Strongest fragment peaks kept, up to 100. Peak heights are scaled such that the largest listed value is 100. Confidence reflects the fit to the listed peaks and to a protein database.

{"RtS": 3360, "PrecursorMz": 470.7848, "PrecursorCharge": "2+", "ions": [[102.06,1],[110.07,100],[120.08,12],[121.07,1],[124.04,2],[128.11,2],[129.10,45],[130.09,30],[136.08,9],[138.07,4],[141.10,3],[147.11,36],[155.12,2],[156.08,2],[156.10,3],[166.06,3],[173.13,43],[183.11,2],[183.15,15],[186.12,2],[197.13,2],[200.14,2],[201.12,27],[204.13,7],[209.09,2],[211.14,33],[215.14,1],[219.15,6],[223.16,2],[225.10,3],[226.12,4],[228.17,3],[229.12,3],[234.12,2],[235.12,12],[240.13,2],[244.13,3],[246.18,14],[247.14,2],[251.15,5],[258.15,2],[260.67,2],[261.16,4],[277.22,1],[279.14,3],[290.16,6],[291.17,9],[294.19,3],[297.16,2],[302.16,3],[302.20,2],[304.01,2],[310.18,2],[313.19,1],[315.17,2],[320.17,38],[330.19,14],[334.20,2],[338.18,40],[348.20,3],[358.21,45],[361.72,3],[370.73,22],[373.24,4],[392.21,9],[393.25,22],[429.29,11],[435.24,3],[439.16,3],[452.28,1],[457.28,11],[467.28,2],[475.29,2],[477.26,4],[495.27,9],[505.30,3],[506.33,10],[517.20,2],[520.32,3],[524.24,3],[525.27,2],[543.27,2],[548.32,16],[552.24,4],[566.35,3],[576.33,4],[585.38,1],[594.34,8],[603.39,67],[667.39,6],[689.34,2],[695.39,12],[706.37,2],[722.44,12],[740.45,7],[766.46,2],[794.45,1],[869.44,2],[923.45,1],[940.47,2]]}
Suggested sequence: SLHPLFVK
P(correct): 0.99
Monoisotopic mass: 939.5542 Da
Mass error: +0.9 ppm
Bond coverage: 6 of 7
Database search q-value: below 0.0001
Taxon: Helicobacter cinaedi
Measured neutral mass: 939.555 Da
Stretches of unproven order: S1-L2
Peak assignments: 110.07 immonium H | 603.39 y5 | 129.10 y1-H2O | 358.21 int(PLF) | 173.13 a2 | 338.18 b3 | 320.17 b3-H2O | 147.11 y1 | 211.14 int(PL) | 130.09 y1-NH3 | 201.12 b2 | 370.73 y6²⁺ | 393.25 y3 | 548.32 b5 | 183.15 int(PL-CO) | 246.18 y2 | 120.08 immonium F | 235.12 int(HP) | 695.39 b6 | 457.28 int(PLFV) | 506.33 y4 | 495.27 int(HPLF) | 740.45 y6 | 667.39 a6 | 219.15 int(FV-CO) | 251.15 int(LH) | 261.16 int(LF) | 520.32 a5 | 348.20 int(LHP) | 435.24 b4 | 228.17 y2-H2O | 183.11 b2-H2O | 223.16 int(LH-CO) | 247.14 int(FV) | 302.20 y5²⁺ | 766.46 a7 | 794.45 b7

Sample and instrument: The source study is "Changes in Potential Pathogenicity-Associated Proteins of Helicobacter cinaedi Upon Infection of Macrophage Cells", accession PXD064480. Material from Helicobacter cinaedi CCUG 18818 = ATCC BAA-847 was analysed. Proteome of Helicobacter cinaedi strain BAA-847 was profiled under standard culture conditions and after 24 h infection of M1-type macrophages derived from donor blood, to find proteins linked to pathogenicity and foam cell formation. Sample conditions: strain: ATCC BAA-847. Digestion enzyme: trypsin. MS used: Q Exactive HF.